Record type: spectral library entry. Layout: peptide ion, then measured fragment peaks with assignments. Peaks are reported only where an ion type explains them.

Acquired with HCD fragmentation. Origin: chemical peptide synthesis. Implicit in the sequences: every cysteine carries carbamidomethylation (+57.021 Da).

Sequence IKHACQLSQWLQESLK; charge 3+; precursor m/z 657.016
129.10 65 y1-18
130.09 11 y1-17
147.11 29 y1
159.09 28 imm(W)
201.12 9 internal-LS
216.10 11 internal-SQ
260.20 9 y2
347.23 17 y3
361.18 14 b6-17(2+)
417.72 14 b7-17(2+)
426.23 39 b7(2+)
460.74 11 b8-18(2+)
469.75 31 b8(2+)
476.27 19 y4
507.27 11 y8-18(2+)
524.77 17 b9-18(2+)
525.27 14 b9-17(2+)
533.78 45 b9(2+)
587.30 12 y5-17
604.33 69 y5
618.30 12 b10-17(2+)
626.82 42 b10(2+)
651.02 14 precursor-18(3+)
651.34 41 precursor-17(3+)
683.36 25 b11(2+)
717.41 100 y6
738.37 16 b6
747.39 9 b12(2+)
851.46 20 b7
855.42 12 b14(2+)
864.43 21 y14(2+)
903.49 95 y7
920.47 9 b8-18
938.49 15 b8
1014.53 15 y8-17
1031.55 34 y8
1066.54 34 b9
1101.56 9 y9-17
1118.58 46 y9
ID confidence: confident

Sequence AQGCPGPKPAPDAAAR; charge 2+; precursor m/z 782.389
175.12 8 y1
183.08 4 b2-17
200.10 9 b2
218.06 3 internal-GC
226.16 4 internal-PK
257.12 6 b3
380.23 19 internal-PGPK
388.23 43 y4
389.16 6 a4
417.15 15 b4
571.23 4 b6
574.31 100 y12(2+)
600.31 12 y6
654.33 13 y13(2+)
682.84 39 y14(2+)
746.87 6 y15(2+)
768.40 51 y8
773.38 9 precursor-18(2+)
773.87 10 precursor-17(2+)
796.37 6 b8
993.55 17 y10
1050.57 8 y11
1147.62 58 y12
1176.55 34 b12
1364.67 8 y14
1389.65 5 b15
ID confidence: confident